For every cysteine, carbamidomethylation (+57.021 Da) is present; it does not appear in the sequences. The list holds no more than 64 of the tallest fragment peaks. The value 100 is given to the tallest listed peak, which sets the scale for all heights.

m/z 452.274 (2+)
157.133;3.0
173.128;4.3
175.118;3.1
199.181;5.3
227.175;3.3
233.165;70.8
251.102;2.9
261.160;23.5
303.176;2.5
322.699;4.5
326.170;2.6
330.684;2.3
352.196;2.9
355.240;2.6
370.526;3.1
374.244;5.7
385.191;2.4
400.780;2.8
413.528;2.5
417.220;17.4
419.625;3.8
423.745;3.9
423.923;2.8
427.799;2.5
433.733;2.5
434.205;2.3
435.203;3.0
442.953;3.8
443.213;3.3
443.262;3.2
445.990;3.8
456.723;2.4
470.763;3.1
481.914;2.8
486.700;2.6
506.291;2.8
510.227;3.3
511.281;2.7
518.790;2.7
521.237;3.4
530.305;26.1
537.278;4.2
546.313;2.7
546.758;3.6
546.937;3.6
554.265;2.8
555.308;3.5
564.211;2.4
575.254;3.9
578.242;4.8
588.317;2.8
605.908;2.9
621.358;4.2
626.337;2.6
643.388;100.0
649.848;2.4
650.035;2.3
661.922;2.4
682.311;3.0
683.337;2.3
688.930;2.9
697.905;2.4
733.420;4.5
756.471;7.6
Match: FILIQNR
Estimated confidence: about even, 50%
Precursor neutral mass: 902.533 Da
Explained peaks:
| m/z | ion |
|---|---|
| 643.388 | y_5+ |
| 233.165 | a_2+ |
| 530.305 | y_4+ |
| 261.160 | b_2+ |
| 417.220 | y_3+ |
| 756.471 | y_6+ |
| 374.244 | b_3+ |
| 199.181 | int IL-CO |
| 227.175 | int IL |
| 175.118 | y_1+ |

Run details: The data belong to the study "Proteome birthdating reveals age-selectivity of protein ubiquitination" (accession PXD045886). Sample source (organism): Homo sapiens. Recorded for this sample: treatment: vehicle (DMSO). Protease used: trypsin. Instrument = Orbitrap Fusion Lumos; fragmentation = HCD.